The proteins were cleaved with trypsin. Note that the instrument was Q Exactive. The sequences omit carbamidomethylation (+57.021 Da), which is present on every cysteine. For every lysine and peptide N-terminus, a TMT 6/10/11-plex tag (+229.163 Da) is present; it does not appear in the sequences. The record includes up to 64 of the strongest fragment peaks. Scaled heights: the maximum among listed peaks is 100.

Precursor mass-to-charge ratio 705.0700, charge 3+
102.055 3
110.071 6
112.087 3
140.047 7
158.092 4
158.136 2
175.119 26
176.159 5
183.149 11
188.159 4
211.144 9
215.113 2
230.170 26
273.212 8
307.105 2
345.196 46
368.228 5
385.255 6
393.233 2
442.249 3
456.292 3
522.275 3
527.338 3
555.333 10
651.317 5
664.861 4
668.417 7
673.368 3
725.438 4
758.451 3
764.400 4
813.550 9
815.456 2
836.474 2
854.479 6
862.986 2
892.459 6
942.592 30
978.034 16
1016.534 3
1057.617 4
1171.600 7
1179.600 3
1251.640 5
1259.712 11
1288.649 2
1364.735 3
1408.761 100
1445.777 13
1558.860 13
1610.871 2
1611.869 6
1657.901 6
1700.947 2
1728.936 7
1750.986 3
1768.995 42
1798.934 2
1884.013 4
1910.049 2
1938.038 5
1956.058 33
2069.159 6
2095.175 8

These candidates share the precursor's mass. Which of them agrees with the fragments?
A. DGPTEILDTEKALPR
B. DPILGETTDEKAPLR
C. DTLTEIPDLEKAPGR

Pick B, DPILGETTDEKAPLR. Looking at matched b and y ions, we get 10 for A, 20 for B and 3 for C.

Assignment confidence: near certain
Ion assignments: 345.196 b_1 | 1768.995 y_14 | 942.592 y_6 | 175.119 y_1 | 230.170 cleaved tag | 1558.860 y_12 | 1445.777 y_11 | 183.149 internal PI-CO | 1259.712 y_9 | 555.333 b_3 | 813.550 y_5 | 211.144 internal PI | 668.417 b_4 | 1728.936 b_12 | 1171.600 b_9 | 1657.901 b_11 | 854.479 b_6 | 385.255 y_3 | 368.228 y_3-NH3 | 725.438 b_5 | 158.092 y_1-NH3 | 1057.617 y_7 | 456.292 y_4 | 527.338 a_3 | 442.249 b_2 | 112.087 imm(R-NH3) | 102.055 imm(E) | 1750.986 y_14-H2O | 673.368 internal DEKA | 1700.947 a_12 | 836.474 y_13^2